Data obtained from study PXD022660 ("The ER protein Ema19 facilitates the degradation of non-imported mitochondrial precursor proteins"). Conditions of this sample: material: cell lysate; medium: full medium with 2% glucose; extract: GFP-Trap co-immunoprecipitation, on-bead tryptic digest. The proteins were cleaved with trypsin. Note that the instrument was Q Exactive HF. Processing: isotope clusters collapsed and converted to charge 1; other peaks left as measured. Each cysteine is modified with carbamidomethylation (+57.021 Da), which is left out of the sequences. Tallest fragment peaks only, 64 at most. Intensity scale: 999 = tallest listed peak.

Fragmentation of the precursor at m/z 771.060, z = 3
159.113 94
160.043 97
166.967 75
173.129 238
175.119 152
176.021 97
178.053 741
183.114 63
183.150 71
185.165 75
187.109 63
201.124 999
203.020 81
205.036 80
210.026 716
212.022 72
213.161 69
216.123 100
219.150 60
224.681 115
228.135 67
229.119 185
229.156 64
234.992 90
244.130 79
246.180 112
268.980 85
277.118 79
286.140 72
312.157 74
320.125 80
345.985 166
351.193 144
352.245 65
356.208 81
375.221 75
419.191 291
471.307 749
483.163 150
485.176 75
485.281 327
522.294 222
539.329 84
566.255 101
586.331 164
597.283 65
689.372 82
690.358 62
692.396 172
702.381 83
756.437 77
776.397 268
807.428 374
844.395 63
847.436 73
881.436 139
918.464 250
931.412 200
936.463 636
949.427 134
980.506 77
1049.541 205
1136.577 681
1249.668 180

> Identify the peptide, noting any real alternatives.
DLGGGTFDVSLLSIEDGIFEVK - near certain

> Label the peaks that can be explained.
  159.11 int. VS-CO
  187.11 int. VS
  201.12 a2
  228.14 int. LGG
  229.12 b2
  229.16 y2-NH3
  246.18 y2
  277.12 int. FE
  286.14 b3
  375.22 y3
  522.29 y4
  692.40 y6
  807.43 y7
  844.40 b9-H2O
  918.46 y8-H2O
  931.41 b10-H2O
  936.46 y8
  949.43 b10
  1049.54 y9
  1136.58 y10
  1249.67 y11